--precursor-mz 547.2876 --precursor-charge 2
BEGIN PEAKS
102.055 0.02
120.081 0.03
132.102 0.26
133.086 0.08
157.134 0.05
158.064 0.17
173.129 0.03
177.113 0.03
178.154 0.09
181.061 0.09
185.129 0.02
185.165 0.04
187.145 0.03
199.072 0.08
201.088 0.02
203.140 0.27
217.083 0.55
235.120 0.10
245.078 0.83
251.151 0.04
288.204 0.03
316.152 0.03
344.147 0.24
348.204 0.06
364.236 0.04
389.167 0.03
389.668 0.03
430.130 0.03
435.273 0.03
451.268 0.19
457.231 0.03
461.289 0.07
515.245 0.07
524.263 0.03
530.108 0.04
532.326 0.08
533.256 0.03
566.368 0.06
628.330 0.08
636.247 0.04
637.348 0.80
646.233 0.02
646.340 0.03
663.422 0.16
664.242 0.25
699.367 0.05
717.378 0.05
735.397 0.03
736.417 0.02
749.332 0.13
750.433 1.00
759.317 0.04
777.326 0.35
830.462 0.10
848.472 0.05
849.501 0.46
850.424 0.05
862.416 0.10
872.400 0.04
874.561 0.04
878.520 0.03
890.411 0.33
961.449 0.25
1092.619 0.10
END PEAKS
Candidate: DEVLWYRL
Certainty: 0.99
Competing matches: none close
Modifications: none
Chemical formula: C52H76N12O14
Theoretical neutral mass: 1092.5604 Da
Precursor mass error: +0.2 ppm
Bond coverage: 6 of 7
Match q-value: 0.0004
Taxon: Homo sapiens
Neutral mass: 1092.561 Da
Residues the ladder does not order: D1-E2
Fragment annotation: 102.055 (immonium E); 132.102 (y1); 217.083 (a2); 245.078 (b2); 288.204 (y2); 316.152 (a3); 344.147 (b3); 451.268 (y3); 457.231 (b4); 637.348 (y4); 750.433 (y5); 849.501 (y6)

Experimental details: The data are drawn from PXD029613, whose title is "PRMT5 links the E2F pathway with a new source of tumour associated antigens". The sample was prepared from Homo sapiens. Immunopeptidomics of HLA class I peptides from HCT116 colon cancer cells treated with the PRMT5 inhibitor T1-44 or DMSO vehicle. The aim is to find retained-intron-derived peptides presented on MHC class I after PRMT5 inhibition. Conditions of this sample: strain: HCT116; material: colon cancer cells. Enzyme: none (no digestion step). Instrument used: Orbitrap Fusion Lumos.